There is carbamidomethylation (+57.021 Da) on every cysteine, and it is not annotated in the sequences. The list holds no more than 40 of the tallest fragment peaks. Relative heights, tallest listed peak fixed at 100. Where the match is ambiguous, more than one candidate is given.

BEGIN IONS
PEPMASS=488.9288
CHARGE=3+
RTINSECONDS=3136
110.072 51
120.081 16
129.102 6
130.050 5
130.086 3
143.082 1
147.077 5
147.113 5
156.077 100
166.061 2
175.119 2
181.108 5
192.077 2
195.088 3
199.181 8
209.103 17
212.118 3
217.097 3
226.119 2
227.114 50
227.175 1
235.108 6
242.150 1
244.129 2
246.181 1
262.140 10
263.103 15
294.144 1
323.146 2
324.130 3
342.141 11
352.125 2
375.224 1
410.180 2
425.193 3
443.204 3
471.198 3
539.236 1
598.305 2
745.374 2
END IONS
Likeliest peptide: LLEAGVHFGHQTR (35%); MVRQYDAKPLDK isolated at M+1 (25%)
More than one peptide fits the precursor and some of the fragments.
Fragment annotation (first sequence):
ion	m/z
Imm-H	110.072
Imm-F	120.081
y1	175.119
a2	199.181
b2	227.175
y4-18^2	262.140
internal GHQ	323.146
y5	598.305
y6	745.374

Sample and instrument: Taxonomy: Staphylococcus aureus. The study asks how a phage-resistant clinical Staphylococcus aureus strain of sequence type 239 responds to infection with a Herelleviridae phage. Exponential cultures were either infected with phage vB_SauM-515A1 at MOI 10 or left uninfected for 30 min, in three biological replicates, and analysed by proteomics alongside transcriptomics. The sample: strain: SA191REV (sequence type 239); material: cells; medium: LB. Proteolysis was carried out with trypsin. Instrument: Q Exactive HF.